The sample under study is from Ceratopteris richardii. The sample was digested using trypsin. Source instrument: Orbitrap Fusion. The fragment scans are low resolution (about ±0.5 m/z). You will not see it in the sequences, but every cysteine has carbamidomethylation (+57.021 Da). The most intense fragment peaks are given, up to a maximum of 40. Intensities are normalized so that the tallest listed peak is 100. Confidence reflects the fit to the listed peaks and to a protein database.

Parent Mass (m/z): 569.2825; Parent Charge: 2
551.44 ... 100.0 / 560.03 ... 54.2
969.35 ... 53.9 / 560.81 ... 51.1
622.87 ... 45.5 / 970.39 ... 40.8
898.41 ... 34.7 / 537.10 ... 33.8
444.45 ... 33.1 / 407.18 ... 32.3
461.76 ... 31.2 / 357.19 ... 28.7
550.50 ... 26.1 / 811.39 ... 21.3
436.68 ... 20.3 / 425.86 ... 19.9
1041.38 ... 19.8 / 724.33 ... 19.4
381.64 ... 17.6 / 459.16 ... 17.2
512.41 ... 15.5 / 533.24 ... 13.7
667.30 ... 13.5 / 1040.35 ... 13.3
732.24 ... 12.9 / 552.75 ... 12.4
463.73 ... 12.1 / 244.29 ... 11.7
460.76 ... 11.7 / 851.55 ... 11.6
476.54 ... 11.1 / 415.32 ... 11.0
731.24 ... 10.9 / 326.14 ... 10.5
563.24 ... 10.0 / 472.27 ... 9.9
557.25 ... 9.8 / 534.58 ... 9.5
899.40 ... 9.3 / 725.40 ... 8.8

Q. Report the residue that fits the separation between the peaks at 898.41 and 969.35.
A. Measured gap 70.94 versus residue mass 71.04: a match to alanine (A).

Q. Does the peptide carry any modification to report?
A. No.

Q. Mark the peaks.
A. {"y3": 407.18, "precursor-H2O^2": 560.03, "y5": 667.30, "y6": 724.33, "y6 M+1": 725.40, "b8": 731.24, "y7": 811.39, "y8": 898.41, "y8 M+1": 899.40, "y9": 969.35, "y9 M+1": 970.39, "y10": 1040.35}

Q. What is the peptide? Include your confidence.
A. PAASSGPYPYK
Assignment confidence: 0.99

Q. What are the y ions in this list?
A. y3, y5, y6, y7, y8, y9 and y10.

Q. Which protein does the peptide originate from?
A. Uncharacterized protein (KP509_25G000800, A0A8T2RMC1), residues 337 to 347.

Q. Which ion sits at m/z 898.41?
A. The signal at m/z 898.41 corresponds to y8, namely the last 8 residues (SSGPYPYK), charge 1+.

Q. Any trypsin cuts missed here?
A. Zero missed sites.